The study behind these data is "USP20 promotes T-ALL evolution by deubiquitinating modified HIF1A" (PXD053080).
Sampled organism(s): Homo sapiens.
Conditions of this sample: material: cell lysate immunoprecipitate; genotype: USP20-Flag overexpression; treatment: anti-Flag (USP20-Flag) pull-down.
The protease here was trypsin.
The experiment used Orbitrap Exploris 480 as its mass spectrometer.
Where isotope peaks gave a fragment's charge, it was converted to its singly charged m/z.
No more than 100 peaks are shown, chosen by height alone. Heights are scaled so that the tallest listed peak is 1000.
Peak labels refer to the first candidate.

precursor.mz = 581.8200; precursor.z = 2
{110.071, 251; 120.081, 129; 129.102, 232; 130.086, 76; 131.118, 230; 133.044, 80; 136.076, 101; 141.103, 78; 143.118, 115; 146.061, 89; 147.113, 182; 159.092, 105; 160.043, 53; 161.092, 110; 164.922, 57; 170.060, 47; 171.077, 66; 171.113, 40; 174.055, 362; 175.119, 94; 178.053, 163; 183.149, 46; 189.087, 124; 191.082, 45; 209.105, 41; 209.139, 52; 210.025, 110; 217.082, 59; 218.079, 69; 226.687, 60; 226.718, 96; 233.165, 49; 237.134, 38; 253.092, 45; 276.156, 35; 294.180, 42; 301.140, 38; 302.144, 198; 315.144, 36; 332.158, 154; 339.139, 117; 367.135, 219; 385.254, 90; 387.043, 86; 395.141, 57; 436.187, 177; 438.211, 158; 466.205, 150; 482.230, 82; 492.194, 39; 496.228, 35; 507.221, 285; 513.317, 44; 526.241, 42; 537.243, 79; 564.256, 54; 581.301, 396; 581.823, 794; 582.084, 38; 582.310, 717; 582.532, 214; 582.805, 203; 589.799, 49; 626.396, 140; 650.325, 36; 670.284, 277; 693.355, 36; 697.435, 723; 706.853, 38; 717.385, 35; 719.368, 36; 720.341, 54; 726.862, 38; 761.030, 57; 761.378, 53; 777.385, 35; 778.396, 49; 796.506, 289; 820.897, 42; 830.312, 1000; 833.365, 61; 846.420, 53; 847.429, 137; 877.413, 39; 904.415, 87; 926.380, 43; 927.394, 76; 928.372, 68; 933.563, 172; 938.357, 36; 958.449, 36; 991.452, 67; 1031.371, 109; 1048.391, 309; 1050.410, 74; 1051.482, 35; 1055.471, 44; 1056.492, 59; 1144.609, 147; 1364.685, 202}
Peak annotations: 175.12 [y1], 385.25 [y3], 513.32 [y4], 626.40 [y5], 697.44 [y6], 796.51 [y7], 933.56 [y8], 367.14 [b4], 466.21 [b5], 537.24 [b6], 650.33 [b7], 778.40 [b8], 339.14 [a4], 438.21 [a5], 581.82 [precursor^2+], 110.07 [imm. H]
Hits:
1) GGDHVALQPLR, firm
PTMs: none | Calculated monoisotopic mass: 1161.6255 Da | Matched intensity: 26% | Cleavages seen: 7 of 10 | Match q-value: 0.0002 | Precursor neutral mass: 1161.625 Da | Residues the ladder does not order: G1-D3, P9-L10